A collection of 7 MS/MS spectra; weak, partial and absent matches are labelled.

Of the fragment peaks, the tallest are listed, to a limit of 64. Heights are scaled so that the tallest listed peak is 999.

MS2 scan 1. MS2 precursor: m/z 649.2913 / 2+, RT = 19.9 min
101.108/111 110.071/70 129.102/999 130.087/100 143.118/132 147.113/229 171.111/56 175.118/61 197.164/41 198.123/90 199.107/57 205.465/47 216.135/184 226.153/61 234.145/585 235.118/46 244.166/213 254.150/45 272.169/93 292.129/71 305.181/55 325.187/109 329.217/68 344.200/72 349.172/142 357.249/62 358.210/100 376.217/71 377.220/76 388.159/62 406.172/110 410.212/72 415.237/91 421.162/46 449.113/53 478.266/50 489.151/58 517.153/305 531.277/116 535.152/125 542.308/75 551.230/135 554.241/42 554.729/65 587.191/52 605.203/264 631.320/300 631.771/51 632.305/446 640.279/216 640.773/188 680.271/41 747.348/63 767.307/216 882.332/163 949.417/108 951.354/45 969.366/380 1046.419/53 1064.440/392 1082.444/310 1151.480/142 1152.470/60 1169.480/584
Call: KSLSDSESDDSK
Confidence: 99%
Modifications: none; Matched intensity: 58%
Marked peaks:
101.108/111(a1) 110.071/70(?) 129.102/999(y1-H2O) 130.087/100(y1-NH3) 143.118/132(?) 147.113/229(y1) 171.111/56(?) 175.118/61(?) 197.164/41(?) 198.123/90(b2-H2O) 199.107/57(b2-NH3) 205.465/47(?) 216.135/184(b2) 226.153/61(?) 234.145/585(y2) 235.118/46(?) 244.166/213(?) 254.150/45(?) 272.169/93(?) 292.129/71(?) 305.181/55(?) 325.187/109(?) 329.217/68(b3) 344.200/72(?) 349.172/142(y3) 357.249/62(?) 358.210/100(?) 376.217/71(?) 377.220/76(?) 388.159/62(?) 406.172/110(?) 410.212/72(?) 415.237/91(?) 421.162/46(?) 449.113/53(?) 478.266/50(?) 489.151/58(?) 517.153/305(?) 531.277/116(b5) 535.152/125(?) 542.308/75(?) 551.230/135(y5) 554.241/42(?) 554.729/65(?) 587.191/52(?) 605.203/264(?) 631.320/300(?) 631.771/51(?) 632.305/446(?) 640.279/216(?) 640.773/188(precursor-NH3++) 680.271/41(y6) 747.348/63(b7) 767.307/216(y7) 882.332/163(y8) 949.417/108(b9) 951.354/45(y9-H2O) 969.366/380(y9) 1046.419/53(b10-H2O) 1064.440/392(b10) 1082.444/310(y10) 1151.480/142(b11) 1152.470/60(?) 1169.480/584(y11)

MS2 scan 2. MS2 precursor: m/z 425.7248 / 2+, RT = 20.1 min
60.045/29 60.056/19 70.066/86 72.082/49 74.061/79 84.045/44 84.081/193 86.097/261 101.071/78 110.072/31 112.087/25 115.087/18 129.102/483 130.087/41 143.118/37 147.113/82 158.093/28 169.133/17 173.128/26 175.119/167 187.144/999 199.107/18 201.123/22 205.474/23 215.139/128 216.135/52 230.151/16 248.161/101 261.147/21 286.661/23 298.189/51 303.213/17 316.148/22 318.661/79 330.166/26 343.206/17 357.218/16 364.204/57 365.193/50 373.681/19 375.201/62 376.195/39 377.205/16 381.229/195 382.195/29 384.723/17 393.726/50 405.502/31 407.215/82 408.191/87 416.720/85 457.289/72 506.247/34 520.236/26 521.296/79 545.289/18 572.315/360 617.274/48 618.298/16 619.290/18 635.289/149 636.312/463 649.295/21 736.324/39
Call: TIDAM[Oxidation]KR
Confidence: 95%
Modifications: oxidation on M5; Matched intensity: 57%
Marked peaks:
60.045/29(?) 60.056/19(?) 70.066/86(?) 72.082/49(?) 74.061/79(a1) 84.045/44(?) 84.081/193(imm. K-NH3) 86.097/261(imm. L/I) 101.071/78(?) 110.072/31(?) 112.087/25(imm. R-NH3) 115.087/18(?) 129.102/483(?) 130.087/41(?) 143.118/37(?) 147.113/82(?) 158.093/28(y1-NH3) 169.133/17(?) 173.128/26(?) 175.119/167(y1) 187.144/999(a2) 199.107/18(?) 201.123/22(?) 205.474/23(?) 215.139/128(b2) 216.135/52(?) 230.151/16(?) 248.161/101(?) 261.147/21(y4++) 286.661/23(y5-CH4SO++) 298.189/51(?) 303.213/17(y2) 316.148/22(?) 318.661/79(y5++) 330.166/26(b3) 343.206/17(y6-CH4SO++) 357.218/16(?) 364.204/57(?) 365.193/50(?) 373.681/19(?) 375.201/62(y6++) 376.195/39(?) 377.205/16(?) 381.229/195(?) 382.195/29(?) 384.723/17(?) 393.726/50(precursor-CH4SO++) 405.502/31(?) 407.215/82(?) 408.191/87(?) 416.720/85(precursor-H2O++) 457.289/72(y4-CH4SO) 506.247/34(?) 520.236/26(?) 521.296/79(?) 545.289/18(?) 572.315/360(y5-CH4SO) 617.274/48(?) 618.298/16(y5-H2O) 619.290/18(y5-NH3) 635.289/149(?) 636.312/463(y5) 649.295/21(?) 736.324/39(?)

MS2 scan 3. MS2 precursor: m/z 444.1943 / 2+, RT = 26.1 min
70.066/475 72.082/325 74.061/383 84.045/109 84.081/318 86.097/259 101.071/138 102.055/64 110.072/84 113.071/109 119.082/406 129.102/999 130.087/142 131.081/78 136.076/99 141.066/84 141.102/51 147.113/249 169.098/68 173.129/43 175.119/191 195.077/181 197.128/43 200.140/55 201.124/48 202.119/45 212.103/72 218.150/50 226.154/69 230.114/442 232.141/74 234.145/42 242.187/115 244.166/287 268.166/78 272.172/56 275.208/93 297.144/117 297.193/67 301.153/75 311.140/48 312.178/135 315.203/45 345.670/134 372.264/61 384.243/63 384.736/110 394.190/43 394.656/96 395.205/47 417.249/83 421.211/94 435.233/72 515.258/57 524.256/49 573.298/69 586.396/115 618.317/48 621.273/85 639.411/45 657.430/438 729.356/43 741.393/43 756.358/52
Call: QTEC[Carbamidomethyl]GHR
Confidence: 65%
Also possible: another sequence or form (prob. 35%)
Marked peaks:
70.066/475(?) 72.082/325(?) 74.061/383(imm. T) 84.045/109(imm. E-H2O) 84.081/318(?) 86.097/259(?) 101.071/138(a1) 102.055/64(imm. E) 110.072/84(imm. H) 113.071/109(?) 119.082/406(?) 129.102/999(?) 130.087/142(?) 131.081/78(?) 136.076/99(?) 141.066/84(?) 141.102/51(?) 147.113/249(?) 169.098/68(?) 173.129/43(?) 175.119/191(y1) 195.077/181(?) 197.128/43(?) 200.140/55(?) 201.124/48(?) 202.119/45(a2) 212.103/72(b2-H2O) 218.150/50(?) 226.154/69(?) 230.114/442(b2) 232.141/74(?) 234.145/42(?) 242.187/115(?) 244.166/287(?) 268.166/78(?) 272.172/56(?) 275.208/93(?) 297.144/117(?) 297.193/67(?) 301.153/75(?) 311.140/48(?) 312.178/135(y2) 315.203/45(?) 345.670/134(?) 372.264/61(?) 384.243/63(?) 384.736/110(?) 394.190/43(?) 394.656/96(?) 395.205/47(?) 417.249/83(?) 421.211/94(?) 435.233/72(?) 515.258/57(?) 524.256/49(?) 573.298/69(?) 586.396/115(?) 618.317/48(?) 621.273/85(?) 639.411/45(?) 657.430/438(?) 729.356/43(?) 741.393/43(?) 756.358/52(?)

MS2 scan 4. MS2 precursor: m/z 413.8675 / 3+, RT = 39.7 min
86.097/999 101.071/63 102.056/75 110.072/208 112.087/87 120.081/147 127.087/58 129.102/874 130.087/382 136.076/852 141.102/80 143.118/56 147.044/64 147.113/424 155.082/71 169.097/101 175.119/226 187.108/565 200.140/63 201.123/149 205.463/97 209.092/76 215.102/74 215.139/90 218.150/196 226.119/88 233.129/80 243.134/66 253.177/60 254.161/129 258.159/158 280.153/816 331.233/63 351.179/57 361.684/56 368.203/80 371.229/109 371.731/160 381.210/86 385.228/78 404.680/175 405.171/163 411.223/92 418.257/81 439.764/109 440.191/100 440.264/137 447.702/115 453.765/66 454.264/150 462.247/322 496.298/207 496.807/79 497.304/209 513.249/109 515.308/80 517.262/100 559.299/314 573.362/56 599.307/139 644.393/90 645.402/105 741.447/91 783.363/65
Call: DVIEEHGPSEK
Confidence: 90%
Modifications: none; Matched intensity: 35%
Marked peaks:
86.097/999(imm. L/I) 101.071/63(?) 102.056/75(imm. E) 110.072/208(imm. H) 112.087/87(?) 120.081/147(?) 127.087/58(?) 129.102/874(y1-H2O) 130.087/382(y1-NH3) 136.076/852(?) 141.102/80(?) 143.118/56(?) 147.044/64(?) 147.113/424(y1) 155.082/71(?) 169.097/101(?) 175.119/226(?) 187.108/565(a2) 200.140/63(?) 201.123/149(?) 205.463/97(?) 209.092/76(?) 215.102/74(b2) 215.139/90(?) 218.150/196(?) 226.119/88(?) 233.129/80(?) 243.134/66(?) 253.177/60(?) 254.161/129(?) 258.159/158(?) 280.153/816(?) 331.233/63(?) 351.179/57(?) 361.684/56(?) 368.203/80(?) 371.229/109(?) 371.731/160(?) 381.210/86(?) 385.228/78(?) 404.680/175(?) 405.171/163(?) 411.223/92(?) 418.257/81(?) 439.764/109(?) 440.191/100(?) 440.264/137(?) 447.702/115(y8-H2O++) 453.765/66(?) 454.264/150(?) 462.247/322(?) 496.298/207(?) 496.807/79(?) 497.304/209(?) 513.249/109(y9++) 515.308/80(?) 517.262/100(y5) 559.299/314(?) 573.362/56(?) 599.307/139(?) 644.393/90(?) 645.402/105(?) 741.447/91(?) 783.363/65(y7)

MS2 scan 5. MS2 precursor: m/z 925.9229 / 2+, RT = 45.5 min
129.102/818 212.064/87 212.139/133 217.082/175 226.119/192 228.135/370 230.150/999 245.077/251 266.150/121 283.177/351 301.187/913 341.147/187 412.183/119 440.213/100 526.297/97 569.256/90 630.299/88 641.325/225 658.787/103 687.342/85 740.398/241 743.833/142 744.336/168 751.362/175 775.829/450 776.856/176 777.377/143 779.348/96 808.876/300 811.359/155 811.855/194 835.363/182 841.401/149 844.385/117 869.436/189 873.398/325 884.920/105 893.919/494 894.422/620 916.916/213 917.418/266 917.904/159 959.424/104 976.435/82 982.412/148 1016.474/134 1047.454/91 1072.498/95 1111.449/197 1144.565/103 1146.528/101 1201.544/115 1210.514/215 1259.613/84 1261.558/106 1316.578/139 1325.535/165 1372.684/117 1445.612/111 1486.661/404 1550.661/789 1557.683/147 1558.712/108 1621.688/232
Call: TKAPQDVEM[Oxidation]KDLEDES
Confidence: 99%
Modifications: oxidation on M9; Matched intensity: 76%
Marked peaks:
129.102/818(?) 212.064/87(?) 212.139/133(b2-H2O) 217.082/175(y2-H2O) 226.119/192(internal PQ) 228.135/370(?) 230.150/999(b2) 245.077/251(internal ED) 266.150/121(?) 283.177/351(b3-H2O) 301.187/913(b3) 341.147/187(internal PQD) 412.183/119(internal APQD) 440.213/100(internal PQDV) 526.297/97(b5) 569.256/90(internal PQDVE) 630.299/88(b11++) 641.325/225(b6) 658.787/103(?) 687.342/85(?) 740.398/241(b7) 743.833/142(y13-CH4SO++) 744.336/168(y13-CH4SO++ isotope) 751.362/175(b13++) 775.829/450(y13++) 776.856/176(?) 777.377/143(?) 779.348/96(y14-CH4SO++) 808.876/300(b14++) 811.359/155(y14++) 811.855/194(y14++ isotope) 835.363/182(y7) 841.401/149(?) 844.385/117(?) 869.436/189(b8) 873.398/325(b15++) 884.920/105(?) 893.919/494(precursor-CH4SO++) 894.422/620(precursor-CH4SO++ isotope) 916.916/213(precursor-H2O++) 917.418/266(precursor-H2O++ isotope) 917.904/159(?) 959.424/104(?) 976.435/82(?) 982.412/148(y8) 1016.474/134(b9) 1047.454/91(y9-CH4SO) 1072.498/95(?) 1111.449/197(y9) 1144.565/103(b10) 1146.528/101(?) 1201.544/115(?) 1210.514/215(y10) 1259.613/84(?) 1261.558/106(?) 1316.578/139(?) 1325.535/165(y11) 1372.684/117(b12) 1445.612/111(?) 1486.661/404(y13-CH4SO) 1550.661/789(y13) 1557.683/147(y14-CH4SO) 1558.712/108(?) 1621.688/232(y14)

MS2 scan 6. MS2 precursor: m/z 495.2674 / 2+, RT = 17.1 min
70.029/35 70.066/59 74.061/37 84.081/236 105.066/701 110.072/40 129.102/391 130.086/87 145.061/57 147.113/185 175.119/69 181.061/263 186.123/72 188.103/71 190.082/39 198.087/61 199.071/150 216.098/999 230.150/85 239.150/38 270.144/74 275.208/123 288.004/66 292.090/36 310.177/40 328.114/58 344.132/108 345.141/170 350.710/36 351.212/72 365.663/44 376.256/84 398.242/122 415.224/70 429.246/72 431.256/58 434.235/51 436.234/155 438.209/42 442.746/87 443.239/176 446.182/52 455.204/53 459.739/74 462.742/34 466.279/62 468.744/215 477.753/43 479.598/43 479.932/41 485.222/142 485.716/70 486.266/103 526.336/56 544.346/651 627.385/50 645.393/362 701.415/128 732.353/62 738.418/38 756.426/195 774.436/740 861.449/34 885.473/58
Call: SQETPATKK
Confidence: 99%
Modifications: none; Matched intensity: 63%
Marked peaks:
70.029/35(?) 70.066/59(imm. P) 74.061/37(imm. T) 84.081/236(imm. K-NH3) 105.066/701(?) 110.072/40(?) 129.102/391(y1-H2O) 130.086/87(y1-NH3) 145.061/57(?) 147.113/185(y1) 175.119/69(?) 181.061/263(?) 186.123/72(?) 188.103/71(a2) 190.082/39(?) 198.087/61(b2-H2O) 199.071/150(b2-NH3) 216.098/999(b2) 230.150/85(internal TK) 239.150/38(?) 270.144/74(internal TPA) 275.208/123(y2) 288.004/66(?) 292.090/36(?) 310.177/40(?) 328.114/58(b3-NH3) 344.132/108(?) 345.141/170(b3) 350.710/36(?) 351.212/72(?) 365.663/44(?) 376.256/84(y3) 398.242/122(internal PATK) 415.224/70(?) 429.246/72(?) 431.256/58(?) 434.235/51(?) 436.234/155(?) 438.209/42(?) 442.746/87(y8-H2O++) 443.239/176(y8-NH3++) 446.182/52(?) 455.204/53(?) 459.739/74(?) 462.742/34(?) 466.279/62(?) 468.744/215(?) 477.753/43(?) 479.598/43(?) 479.932/41(?) 485.222/142(?) 485.716/70(?) 486.266/103(precursor-H2O++) 526.336/56(y5-H2O) 544.346/651(y5) 627.385/50(y6-H2O) 645.393/362(y6) 701.415/128(?) 732.353/62(?) 738.418/38(?) 756.426/195(y7-H2O) 774.436/740(y7) 861.449/34(?) 885.473/58(y8-NH3)

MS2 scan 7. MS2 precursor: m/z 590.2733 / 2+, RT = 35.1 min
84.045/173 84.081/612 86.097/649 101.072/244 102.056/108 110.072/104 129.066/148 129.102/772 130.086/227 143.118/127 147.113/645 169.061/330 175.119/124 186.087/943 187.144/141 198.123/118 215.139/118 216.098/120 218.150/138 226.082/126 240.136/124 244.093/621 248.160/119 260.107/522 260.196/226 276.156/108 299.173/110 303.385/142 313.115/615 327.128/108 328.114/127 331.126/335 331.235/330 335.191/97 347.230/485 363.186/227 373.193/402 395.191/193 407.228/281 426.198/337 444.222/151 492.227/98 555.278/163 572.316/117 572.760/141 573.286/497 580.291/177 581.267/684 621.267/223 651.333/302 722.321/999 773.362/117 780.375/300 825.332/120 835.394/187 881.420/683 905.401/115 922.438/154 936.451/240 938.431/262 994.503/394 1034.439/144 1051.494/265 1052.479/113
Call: QDTITEESEK
Confidence: 99%
Modifications: none; Matched intensity: 43%
Marked peaks:
84.045/173(imm. E-H2O) 84.081/612(imm. K-NH3) 86.097/649(imm. L/I) 101.072/244(a1) 102.056/108(imm. E) 110.072/104(?) 129.066/148(?) 129.102/772(y1-H2O) 130.086/227(y1-NH3) 143.118/127(?) 147.113/645(y1) 169.061/330(?) 175.119/124(?) 186.087/943(?) 187.144/141(?) 198.123/118(?) 215.139/118(?) 216.098/120(a2) 218.150/138(?) 226.082/126(b2-H2O) 240.136/124(?) 244.093/621(b2) 248.160/119(?) 260.107/522(?) 260.196/226(?) 276.156/108(y2) 299.173/110(?) 303.385/142(?) 313.115/615(?) 327.128/108(b3-H2O) 328.114/127(b3-NH3) 331.126/335(?) 331.235/330(?) 335.191/97(?) 347.230/485(?) 363.186/227(y3) 373.193/402(?) 395.191/193(?) 407.228/281(?) 426.198/337(?) 444.222/151(?) 492.227/98(y4) 555.278/163(?) 572.316/117(?) 572.760/141(?) 573.286/497(?) 580.291/177(?) 581.267/684(precursor-H2O++) 621.267/223(y5) 651.333/302(?) 722.321/999(y6) 773.362/117(?) 780.375/300(?) 825.332/120(?) 835.394/187(y7) 881.420/683(?) 905.401/115(?) 922.438/154(?) 936.451/240(y8) 938.431/262(?) 994.503/394(?) 1034.439/144(y9-NH3) 1051.494/265(y9) 1052.479/113(?)

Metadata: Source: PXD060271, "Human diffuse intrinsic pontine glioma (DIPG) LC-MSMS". The sample analysed here came from Homo sapiens. The protease here was trypsin. Spectra were recorded on Q Exactive HF using HCD fragmentation.